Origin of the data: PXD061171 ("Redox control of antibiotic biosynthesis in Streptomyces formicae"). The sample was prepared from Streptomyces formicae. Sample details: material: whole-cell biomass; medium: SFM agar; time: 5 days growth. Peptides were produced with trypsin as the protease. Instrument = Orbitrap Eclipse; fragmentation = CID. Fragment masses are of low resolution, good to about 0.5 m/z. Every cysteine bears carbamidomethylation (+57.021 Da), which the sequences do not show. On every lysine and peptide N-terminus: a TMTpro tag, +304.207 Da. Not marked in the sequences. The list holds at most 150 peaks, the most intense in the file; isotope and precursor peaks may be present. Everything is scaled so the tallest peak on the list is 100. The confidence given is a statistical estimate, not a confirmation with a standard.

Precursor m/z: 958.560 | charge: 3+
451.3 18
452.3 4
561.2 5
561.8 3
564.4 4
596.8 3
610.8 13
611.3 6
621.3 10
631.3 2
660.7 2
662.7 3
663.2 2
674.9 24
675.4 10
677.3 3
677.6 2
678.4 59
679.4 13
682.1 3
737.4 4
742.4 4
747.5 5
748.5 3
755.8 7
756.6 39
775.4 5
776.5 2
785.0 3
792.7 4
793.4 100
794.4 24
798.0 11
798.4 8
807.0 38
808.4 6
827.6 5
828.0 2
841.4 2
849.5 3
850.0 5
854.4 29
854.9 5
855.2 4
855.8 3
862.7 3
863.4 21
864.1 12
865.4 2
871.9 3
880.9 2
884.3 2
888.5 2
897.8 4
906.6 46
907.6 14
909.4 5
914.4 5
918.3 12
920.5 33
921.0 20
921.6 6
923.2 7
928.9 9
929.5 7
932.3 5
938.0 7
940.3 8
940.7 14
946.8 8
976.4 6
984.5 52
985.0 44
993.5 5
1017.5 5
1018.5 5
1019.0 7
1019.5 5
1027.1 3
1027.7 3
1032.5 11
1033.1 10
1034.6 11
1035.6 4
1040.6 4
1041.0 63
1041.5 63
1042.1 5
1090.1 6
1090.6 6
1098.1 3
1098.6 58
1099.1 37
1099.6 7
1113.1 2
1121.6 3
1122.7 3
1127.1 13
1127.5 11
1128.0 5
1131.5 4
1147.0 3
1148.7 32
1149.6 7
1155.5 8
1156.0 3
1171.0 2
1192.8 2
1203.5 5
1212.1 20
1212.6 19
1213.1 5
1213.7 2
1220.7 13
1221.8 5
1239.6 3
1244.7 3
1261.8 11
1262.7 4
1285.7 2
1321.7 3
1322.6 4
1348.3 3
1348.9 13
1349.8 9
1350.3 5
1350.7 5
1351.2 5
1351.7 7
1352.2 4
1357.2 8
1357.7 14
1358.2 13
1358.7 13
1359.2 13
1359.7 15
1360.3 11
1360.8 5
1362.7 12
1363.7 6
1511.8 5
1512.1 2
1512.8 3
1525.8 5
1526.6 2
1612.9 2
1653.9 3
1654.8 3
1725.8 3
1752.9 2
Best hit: KAGQQVQYTLNQLDGGLK
Assignment confidence: 50%
Close rivals: KAGQQVQYTLNQIDGGLK 50%
Precursor neutral mass: 2872.658 Da
Fragment ions (best match): 793.4 y(5), 1041.5 b(13)^2, 678.4 y(4), 1098.6 b(14)^2, 984.5 b(12)^2, 906.6 y(6), 756.6 b(8)^2, 807.0 b(9)^2, 920.5 b(11)^2, 1148.7 y(8), 854.4 b(10)-H2O^2, 674.9 b(7)^2, 794.4 y(5) M+1, 863.4 b(10)^2, 1212.1 b(17)^2, 451.3 y(1), 907.6 y(6) M+1, 1127.1 b(15)^2, 1348.9 b(7), 610.8 b(6)^2, 1220.7 b(6), 679.4 y(4) M+1, 1362.7 y(10), 1034.6 y(7), 1032.5 b(13)-NH3^2 or b(13)-H2O^2, 798.0 b(9)-H2O^2, 1261.8 y(9), 621.3 y(3), 1349.8 b(7) M+1, 1155.5 b(16)^2, 1149.6 y(8) M+1, 1363.7 y(10) M+1, 993.5 b(4), 1511.8 b(8), 827.6 y(12)^2, 1221.8 b(6) M+1, 1525.8 y(11), 1262.7 y(9) M+1, 452.3 y(1) M+1, 564.4 y(2), 1035.6 y(7) M+1, 1653.9 y(12), 1121.6 b(5), 1654.8 y(12) M+1, 1122.7 b(5) M+1, 1612.9 b(9)